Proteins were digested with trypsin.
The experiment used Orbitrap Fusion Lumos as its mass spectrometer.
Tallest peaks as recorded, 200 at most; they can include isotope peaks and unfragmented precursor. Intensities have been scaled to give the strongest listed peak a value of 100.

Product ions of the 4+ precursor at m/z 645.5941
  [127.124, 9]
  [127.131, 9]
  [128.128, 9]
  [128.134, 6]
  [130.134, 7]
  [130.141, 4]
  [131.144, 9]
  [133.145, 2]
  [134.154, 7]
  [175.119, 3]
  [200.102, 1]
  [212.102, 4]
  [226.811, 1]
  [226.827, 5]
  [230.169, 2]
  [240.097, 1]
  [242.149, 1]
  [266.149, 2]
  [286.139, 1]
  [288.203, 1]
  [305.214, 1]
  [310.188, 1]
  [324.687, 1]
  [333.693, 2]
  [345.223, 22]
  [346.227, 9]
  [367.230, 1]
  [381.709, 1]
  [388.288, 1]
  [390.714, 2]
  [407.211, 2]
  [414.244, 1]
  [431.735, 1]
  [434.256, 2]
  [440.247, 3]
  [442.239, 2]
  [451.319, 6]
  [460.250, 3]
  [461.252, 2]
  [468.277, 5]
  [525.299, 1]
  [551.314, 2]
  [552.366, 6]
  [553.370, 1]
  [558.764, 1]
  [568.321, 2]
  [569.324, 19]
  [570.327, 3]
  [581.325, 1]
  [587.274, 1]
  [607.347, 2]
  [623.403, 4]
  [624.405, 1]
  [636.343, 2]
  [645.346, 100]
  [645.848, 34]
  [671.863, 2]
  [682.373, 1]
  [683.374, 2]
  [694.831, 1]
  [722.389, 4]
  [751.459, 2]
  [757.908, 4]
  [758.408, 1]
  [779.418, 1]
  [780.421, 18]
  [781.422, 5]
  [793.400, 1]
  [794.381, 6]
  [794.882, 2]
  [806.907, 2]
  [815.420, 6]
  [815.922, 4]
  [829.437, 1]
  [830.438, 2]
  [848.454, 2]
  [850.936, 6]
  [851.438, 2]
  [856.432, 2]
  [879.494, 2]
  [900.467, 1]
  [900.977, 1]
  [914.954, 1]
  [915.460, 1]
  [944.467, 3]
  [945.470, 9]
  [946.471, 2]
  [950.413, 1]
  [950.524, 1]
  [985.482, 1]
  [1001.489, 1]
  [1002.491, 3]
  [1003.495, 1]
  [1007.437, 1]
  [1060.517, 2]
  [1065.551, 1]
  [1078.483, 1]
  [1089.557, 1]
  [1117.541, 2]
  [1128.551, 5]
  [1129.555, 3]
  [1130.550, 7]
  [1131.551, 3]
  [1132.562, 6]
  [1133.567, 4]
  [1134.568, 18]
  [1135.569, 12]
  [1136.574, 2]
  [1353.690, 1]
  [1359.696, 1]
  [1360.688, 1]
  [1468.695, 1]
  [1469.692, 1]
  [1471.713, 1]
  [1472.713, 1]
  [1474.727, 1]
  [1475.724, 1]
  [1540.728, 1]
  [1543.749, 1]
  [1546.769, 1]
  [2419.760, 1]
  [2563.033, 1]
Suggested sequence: [TMTpro]-YTPNVADATEAQIQQATK[TMTpro] with a sodium ion in place of a proton (+21.982 Da) (unlocalised) (prob. 90%)
Observed mass: 2578.347 Da
Peak identities:
127.124	reporter
127.131	reporter
128.128	reporter
128.134	reporter
130.134	reporter
130.141	reporter
131.144	reporter
133.145	reporter
134.154	reporter
286.139	internal-VAD
305.214	intact tag
367.230	y(4)-H2O 2+
451.319	y(1)
468.277	b(1)
551.314	b(2)-H2O
552.366	y(2)
553.370	y(2) 13C
569.324	b(2)
570.327	b(2) 13C
623.403	y(3)
624.405	y(3) 13C
671.863	y(9) 2+
722.389	y(10) 2+
751.459	y(4)
757.908	y(11) 2+
758.408	y(11) 2+ 13C
780.421	b(4)
781.422	b(4) 13C
806.907	y(12)-NH3 2+
815.420	y(12) 2+
815.922	y(12) 2+ 13C
850.936	y(13) 2+
851.438	y(13) 2+ 13C
879.494	b(5)
900.467	y(14) 2+
900.977	y(14) 2+ 13C
950.524	b(6)
1065.551	b(7)